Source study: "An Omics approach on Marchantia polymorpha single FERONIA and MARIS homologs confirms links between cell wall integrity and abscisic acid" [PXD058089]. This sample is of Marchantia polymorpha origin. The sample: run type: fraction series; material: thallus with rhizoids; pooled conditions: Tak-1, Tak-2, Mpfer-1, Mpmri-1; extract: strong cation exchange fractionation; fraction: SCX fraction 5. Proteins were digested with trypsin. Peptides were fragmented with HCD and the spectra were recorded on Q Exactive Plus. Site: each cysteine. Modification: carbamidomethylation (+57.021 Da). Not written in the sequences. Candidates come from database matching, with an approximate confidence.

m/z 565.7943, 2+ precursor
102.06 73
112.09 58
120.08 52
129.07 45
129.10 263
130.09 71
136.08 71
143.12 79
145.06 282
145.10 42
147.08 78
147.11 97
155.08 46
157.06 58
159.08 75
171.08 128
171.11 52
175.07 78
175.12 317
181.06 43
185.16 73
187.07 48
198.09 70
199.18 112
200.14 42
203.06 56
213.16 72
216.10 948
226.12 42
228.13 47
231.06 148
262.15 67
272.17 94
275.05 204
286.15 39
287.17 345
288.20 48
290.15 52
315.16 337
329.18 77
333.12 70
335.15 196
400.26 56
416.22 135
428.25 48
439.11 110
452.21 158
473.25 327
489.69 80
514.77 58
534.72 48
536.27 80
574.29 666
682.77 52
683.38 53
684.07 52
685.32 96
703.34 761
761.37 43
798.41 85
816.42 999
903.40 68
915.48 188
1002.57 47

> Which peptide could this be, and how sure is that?
1) SGAVLETGPGSR (99%)

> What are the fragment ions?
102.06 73 E immonium
112.09 58 R-NH3 immonium
120.08 52 none
129.07 45 int(GA)
129.10 263 none
130.09 71 none
136.08 71 none
143.12 79 int(AV-CO)
145.06 282 b2
145.10 42 none
147.08 78 none
147.11 97 none
155.08 46 int(GP)
157.06 58 none
159.08 75 int(TG)
171.08 128 none
171.11 52 int(AV)
175.07 78 none
175.12 317 y1
181.06 43 none
185.16 73 int(VL-CO)
187.07 48 none
198.09 70 b3-H2O
199.18 112 none
200.14 42 none
203.06 56 none
213.16 72 int(VL)
216.10 948 b3
226.12 42 none
228.13 47 int(GAV)
231.06 148 none
262.15 67 y2
272.17 94 none
275.05 204 none
286.15 39 none
287.17 345 a4
288.20 48 none
290.15 52 none
315.16 337 b4
329.18 77 none
333.12 70 none
335.15 196 none
400.26 56 a5
416.22 135 y4
428.25 48 b5
439.11 110 none
452.21 158 none
473.25 327 y5
489.69 80 none
514.77 58 none
534.72 48 none
536.27 80 none
574.29 666 y6
682.77 52 none
683.38 53 none
684.07 52 none
685.32 96 y7-H2O
703.34 761 y7
761.37 43 none
798.41 85 y8-H2O
816.42 999 y8
903.40 68 none
915.48 188 y9
1002.57 47 none

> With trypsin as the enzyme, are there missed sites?
No.

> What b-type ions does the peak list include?
b2, b3, b4 and b5.

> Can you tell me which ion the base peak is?
m/z 816.42 is y8: the last 8 residues (LETGPGSR), charge 1+.

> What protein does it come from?
MOSC domain-containing protein (AXG93_4666s1320, A0A176W3I8), residues 250 to 261.